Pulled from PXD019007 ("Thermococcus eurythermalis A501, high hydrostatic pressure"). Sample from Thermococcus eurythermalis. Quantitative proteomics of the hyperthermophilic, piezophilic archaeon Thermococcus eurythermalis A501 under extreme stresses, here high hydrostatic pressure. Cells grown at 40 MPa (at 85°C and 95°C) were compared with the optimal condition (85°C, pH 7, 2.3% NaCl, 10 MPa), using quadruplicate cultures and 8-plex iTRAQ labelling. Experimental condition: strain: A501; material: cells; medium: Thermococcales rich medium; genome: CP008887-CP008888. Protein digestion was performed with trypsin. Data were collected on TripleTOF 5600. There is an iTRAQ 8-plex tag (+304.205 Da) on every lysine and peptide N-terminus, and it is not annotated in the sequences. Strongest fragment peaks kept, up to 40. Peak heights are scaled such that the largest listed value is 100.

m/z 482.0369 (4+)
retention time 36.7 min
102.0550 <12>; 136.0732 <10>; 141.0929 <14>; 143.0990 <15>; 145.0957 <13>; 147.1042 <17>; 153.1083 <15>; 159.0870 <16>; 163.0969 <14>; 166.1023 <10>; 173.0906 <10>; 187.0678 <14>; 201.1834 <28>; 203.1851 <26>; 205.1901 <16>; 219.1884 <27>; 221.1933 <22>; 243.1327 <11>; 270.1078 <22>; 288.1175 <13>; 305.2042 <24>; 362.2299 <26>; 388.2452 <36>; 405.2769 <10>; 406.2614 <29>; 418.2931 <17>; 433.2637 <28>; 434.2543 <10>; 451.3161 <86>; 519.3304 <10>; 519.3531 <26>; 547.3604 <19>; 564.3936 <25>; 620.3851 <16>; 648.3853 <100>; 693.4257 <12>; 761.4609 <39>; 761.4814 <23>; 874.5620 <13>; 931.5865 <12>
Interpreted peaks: 451.3161: y1; 564.3936: y2; 433.2637: y5(2+); 406.2614: b1; 519.3531: b2; 648.3853: b3; 761.4609: b4; 874.5620: b5; 931.5865: b6; 620.3851: a3; 145.0957: internal-TA-CO; 173.0906: internal-TA; 243.1327: internal-LE; 270.1078: internal-GET-H2O; 288.1175: internal-GET; 102.0550: immonium E
Proposed peptides: {"TLELLGETAELK": 0.99}
Calculated monoisotopic mass: 1924.1342 Da
Backbone bonds with an ion: 9 of 11
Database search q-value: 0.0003
Species: Thermococcus eurythermalis